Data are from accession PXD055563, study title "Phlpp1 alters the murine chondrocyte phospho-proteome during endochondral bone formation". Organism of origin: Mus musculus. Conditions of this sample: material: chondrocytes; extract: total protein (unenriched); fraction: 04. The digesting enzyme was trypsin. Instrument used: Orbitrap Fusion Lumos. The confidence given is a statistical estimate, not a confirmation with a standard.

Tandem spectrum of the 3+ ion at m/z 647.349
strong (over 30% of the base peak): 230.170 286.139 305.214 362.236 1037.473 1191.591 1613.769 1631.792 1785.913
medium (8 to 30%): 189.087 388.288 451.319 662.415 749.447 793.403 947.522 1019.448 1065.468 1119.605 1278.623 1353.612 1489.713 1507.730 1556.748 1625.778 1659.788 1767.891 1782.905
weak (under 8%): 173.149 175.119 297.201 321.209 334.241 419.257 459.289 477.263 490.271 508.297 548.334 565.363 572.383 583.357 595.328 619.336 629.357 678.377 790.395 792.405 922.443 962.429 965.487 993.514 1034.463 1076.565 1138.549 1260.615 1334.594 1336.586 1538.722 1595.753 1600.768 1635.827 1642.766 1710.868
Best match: [TMTpro]-KRNEDEDSPNK[TMTpro], low; or K[TMTpro]RNEDEDSPNK[TMTpro], low
The fragments leave the site open.
Source protein: Large ribosomal subunit protein eL31 (Rpl31, P62900)
Identified fragments, assuming the first: 451.319 [y1+] | 565.363 [y2+] | 662.415 [y3+] | 749.447 [y4+] | 993.514 [y6+] | 1507.730 [y10+] | 947.522 [b5+] | 1076.565 [b6+] | 1191.591 [b7+] | 1278.623 [b8+] | 1489.713 [b10+] | 548.334 [y2-NH3+] | 1334.594 [y9-NH3+] | 572.383 [b2-NH3+] | 1260.615 [b8-H2O+] | 305.214 [cleaved tag]